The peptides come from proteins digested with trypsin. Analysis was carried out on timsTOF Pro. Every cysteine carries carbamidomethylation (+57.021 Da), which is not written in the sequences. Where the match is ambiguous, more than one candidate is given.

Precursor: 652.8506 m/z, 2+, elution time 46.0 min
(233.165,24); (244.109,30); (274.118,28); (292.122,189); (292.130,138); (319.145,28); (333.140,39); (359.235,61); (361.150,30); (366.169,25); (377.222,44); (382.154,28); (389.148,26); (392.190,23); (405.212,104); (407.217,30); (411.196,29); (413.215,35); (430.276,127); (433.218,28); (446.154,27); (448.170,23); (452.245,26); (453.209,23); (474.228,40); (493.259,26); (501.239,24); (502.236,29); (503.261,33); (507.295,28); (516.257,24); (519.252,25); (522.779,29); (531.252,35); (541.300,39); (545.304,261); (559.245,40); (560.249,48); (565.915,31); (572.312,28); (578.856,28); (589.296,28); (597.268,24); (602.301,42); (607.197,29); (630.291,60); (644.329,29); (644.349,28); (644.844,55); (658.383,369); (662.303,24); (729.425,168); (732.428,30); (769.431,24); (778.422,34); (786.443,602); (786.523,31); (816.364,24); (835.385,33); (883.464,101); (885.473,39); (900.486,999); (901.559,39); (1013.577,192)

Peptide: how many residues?
13 amino acid residues.

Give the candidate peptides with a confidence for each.
- SGFINGALDAIAR	0.99

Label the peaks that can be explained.
359.235 y3, 430.276 y4, 545.304 y5, 658.383 y6, 729.425 y7, 786.443 y8, 900.486 y9, 1013.577 y10, 507.295 y10 2+, 292.130 b3, 405.212 b4, 519.252 b5, 769.431 y8-NH3, 883.464 y9-NH3, 572.312 y11-NH3 2+, 274.118 b3-H2O, 501.239 b5-H2O, 502.236 b5-NH3, 559.245 b6-NH3, 630.291 b7-NH3, 644.329 parent-NH3 2+

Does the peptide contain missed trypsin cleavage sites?
The peptide contains none.